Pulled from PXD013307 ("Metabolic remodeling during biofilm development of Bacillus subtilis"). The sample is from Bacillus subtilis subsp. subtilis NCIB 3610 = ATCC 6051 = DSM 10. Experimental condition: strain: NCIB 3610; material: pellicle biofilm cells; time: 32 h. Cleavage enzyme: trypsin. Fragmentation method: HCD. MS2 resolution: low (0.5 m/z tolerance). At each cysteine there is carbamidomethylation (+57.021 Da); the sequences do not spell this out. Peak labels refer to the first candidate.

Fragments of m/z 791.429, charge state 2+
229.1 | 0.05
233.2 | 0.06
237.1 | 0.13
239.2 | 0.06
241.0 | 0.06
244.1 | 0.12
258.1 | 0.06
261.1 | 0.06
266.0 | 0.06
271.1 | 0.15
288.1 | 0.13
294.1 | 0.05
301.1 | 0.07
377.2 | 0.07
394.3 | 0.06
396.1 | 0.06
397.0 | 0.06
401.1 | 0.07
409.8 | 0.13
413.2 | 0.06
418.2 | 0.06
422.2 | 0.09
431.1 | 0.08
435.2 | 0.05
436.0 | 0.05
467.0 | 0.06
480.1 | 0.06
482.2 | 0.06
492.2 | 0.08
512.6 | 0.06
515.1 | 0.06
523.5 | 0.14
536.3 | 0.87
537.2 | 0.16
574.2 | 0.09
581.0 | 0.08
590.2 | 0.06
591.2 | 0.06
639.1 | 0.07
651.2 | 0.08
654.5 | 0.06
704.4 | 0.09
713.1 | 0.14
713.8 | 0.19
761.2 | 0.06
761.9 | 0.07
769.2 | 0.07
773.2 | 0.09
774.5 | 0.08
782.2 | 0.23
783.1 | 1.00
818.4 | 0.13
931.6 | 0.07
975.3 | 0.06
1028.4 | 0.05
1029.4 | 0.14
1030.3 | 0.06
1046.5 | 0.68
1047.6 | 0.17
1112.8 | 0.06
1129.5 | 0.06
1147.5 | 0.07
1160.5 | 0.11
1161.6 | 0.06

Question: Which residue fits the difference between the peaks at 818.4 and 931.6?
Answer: The residue matching the gap of 113.2 is leucine or isoleucine (L/I), residue mass 113.1.

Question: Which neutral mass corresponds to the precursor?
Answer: The value is 1580.843 Da, the product of (m/z − 1.00728) and 2.

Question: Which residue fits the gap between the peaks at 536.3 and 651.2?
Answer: The step is 114.9; aspartate (D) has residue mass 115.0 and matches it.

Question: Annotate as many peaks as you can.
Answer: 288.1 [y2 +IR], 435.2 [y3 +F], 536.3 [y4 +T], 651.2 [y5 +D], 1160.5 [y10], 581.0 [y10++], 713.8 [y13++ +PPA], 422.2 [b4], 590.2 [b6 +PA], 704.4 [b7 +N], 818.4 [b8 +N], 409.8 [b8++], 931.6 [b9 +I], 1046.5 [b10 +D], 1147.5 [b11 +T], 574.2 [b11++], 271.1 [y2-NH3], 418.2 [y3-NH3], 237.1 [b2-NH3], 1028.4 [b10-H2O], 1029.4 [b10-NH3], 1129.5 [b11-H2O], 394.3 [a4], 782.2 [precursor-H2O++], 537.2 [y4 13C], 1030.3 [b10-NH3 13C], 1047.6 [b10 13C], 1161.6 [y10 13C]

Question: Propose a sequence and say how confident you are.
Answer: RPPAPANNIDTFIR
ID confidence: 0.99
Could also be: -

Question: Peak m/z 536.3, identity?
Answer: The peak at m/z 536.3 is y4: the last 4 residues (TFIR), charge 1+.

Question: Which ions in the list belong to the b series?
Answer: b4, b6, b7, b8, b9, b10 and b11.

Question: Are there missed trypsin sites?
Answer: Missed sites: 0.

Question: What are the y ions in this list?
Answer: y2, y3, y4, y5, y10 and y13.